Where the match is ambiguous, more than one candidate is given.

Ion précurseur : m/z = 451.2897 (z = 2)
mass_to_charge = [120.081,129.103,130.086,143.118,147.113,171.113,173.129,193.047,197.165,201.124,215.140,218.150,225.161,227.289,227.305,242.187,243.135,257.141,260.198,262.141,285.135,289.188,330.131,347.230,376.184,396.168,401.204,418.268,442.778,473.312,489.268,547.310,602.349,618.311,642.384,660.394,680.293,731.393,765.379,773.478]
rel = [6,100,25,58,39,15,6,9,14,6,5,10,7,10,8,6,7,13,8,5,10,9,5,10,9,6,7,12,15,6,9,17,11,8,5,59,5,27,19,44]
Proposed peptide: KLIEASLK
Assignment confidence: almost certain
Other candidates: none close
Elemental formula: C41H76N10O12
Error: +0.5 ppm
Share of listed intensity explained: 55%
Bonds covered: 7 of 7
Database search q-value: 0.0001
Measured neutral mass: 900.565 Da
Interpreted peaks: y1-H2O at 129.10; y1-NH3 at 130.09; y1 at 147.11; y4-NH3++ at 201.12; b2-NH3 at 225.16; b2 at 242.19; y2 at 260.20; y3 at 347.23; IEAS internal at 401.20; y4 at 418.27; precursor-NH3++ at 442.78; y5 at 547.31; b6 at 642.38; y6 at 660.39; y7 at 773.48

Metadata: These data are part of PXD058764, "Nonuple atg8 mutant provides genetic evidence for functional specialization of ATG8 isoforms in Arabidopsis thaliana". The sample is from Arabidopsis thaliana. Sample details: strain: Col-0; material: seedlings, 7-day-old; extract: streptavidin pull-down of biotinylated proteins, on-bead trypsin digest. The enzyme used for digestion was trypsin. Instrument: Orbitrap Exploris 480, HCD.